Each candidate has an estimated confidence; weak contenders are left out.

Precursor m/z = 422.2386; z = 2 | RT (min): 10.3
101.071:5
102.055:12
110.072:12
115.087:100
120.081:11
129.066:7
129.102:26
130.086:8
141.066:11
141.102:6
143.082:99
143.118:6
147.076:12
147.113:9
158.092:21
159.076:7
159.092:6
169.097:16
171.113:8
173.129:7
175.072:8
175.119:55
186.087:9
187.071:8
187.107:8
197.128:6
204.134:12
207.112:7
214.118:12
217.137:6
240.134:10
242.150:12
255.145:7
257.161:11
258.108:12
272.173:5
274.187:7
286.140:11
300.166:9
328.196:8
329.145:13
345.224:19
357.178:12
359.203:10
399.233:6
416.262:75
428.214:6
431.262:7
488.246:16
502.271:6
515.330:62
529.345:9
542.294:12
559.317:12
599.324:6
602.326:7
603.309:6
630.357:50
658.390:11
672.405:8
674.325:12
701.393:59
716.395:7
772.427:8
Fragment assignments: 115.087 -> a2 | 143.082 -> b2 | 143.118 -> int VA-CO | 158.092 -> y1-NH3 | 159.076 -> int AD-CO | 171.113 -> int VA | 175.119 -> y1 | 187.071 -> int AD | 214.118 -> b3 | 242.150 -> int VAA | 257.161 -> y2-NH3 | 258.108 -> int AAD | 274.187 -> y2 | 286.140 -> int ADV | 328.196 -> y3-NH3 | 329.145 -> b4 | 345.224 -> y3 | 357.178 -> int AADV | 399.233 -> y4-NH3 | 416.262 -> y4 | 428.214 -> b5 | 515.330 -> y5 | 630.357 -> y6 | 701.393 -> y7 | 772.427 -> y8
Sequence: AAADVAAVR (confidence 99%)
Modifications: none
Formula: C35H62N12O12
From protein: Uncharacterized protein (CHLRE_03g161550v5, A8IFZ1)
Position in protein: 250-258

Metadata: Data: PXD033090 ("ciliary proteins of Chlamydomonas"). organism=Chlamydomonas reinhardtii. Conditions of this sample: strain: 21gr (CC-1690, mt+); genotype: wild type; material: cilia. The sample was digested using trypsin. Note that the data were acquired on Q Exactive HF with HCD fragmentation.